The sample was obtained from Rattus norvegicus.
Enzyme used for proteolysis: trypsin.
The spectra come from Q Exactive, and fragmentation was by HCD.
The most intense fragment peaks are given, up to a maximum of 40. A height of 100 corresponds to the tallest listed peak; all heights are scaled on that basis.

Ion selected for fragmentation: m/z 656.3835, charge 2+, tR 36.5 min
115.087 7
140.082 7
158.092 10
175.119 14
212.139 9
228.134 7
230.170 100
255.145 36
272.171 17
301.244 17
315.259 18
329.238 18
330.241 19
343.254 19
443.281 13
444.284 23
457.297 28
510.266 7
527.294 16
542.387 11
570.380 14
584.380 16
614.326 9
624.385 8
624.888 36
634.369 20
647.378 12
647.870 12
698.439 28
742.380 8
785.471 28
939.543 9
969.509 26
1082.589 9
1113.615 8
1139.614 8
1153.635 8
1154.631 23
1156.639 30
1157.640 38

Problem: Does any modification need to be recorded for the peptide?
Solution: Yes. On the peptide: a TMT 6/10/11-plex tag on the N-terminus.

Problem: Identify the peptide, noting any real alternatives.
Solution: [+229.1629]-LNLQSPGTPR
Probability correct: 99%
Runners-up: none

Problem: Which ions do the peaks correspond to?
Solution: y1-NH3 (158.092); y1 (175.119); internal-NL (228.134); whole tag (230.170); y2-NH3 (255.145); y2 (272.171); a1 (315.259); b1 (343.254); b2 (457.297); y5-NH3 (510.266); y5 (527.294); a3 (542.387); b3 (570.380); y6 (614.326); prec-H2O(2+) (647.378); prec-NH3(2+) (647.870); b4 (698.439); y7 (742.380); b5 (785.471); b7 (939.543); y9 (969.509)

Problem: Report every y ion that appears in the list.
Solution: y1, y2, y5, y6, y7 and y9.

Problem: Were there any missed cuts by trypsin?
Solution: Count: 0.

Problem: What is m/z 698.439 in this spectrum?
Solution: The ion b4 accounts for m/z 698.439: the first 4 residues (LNLQ), charge 1+.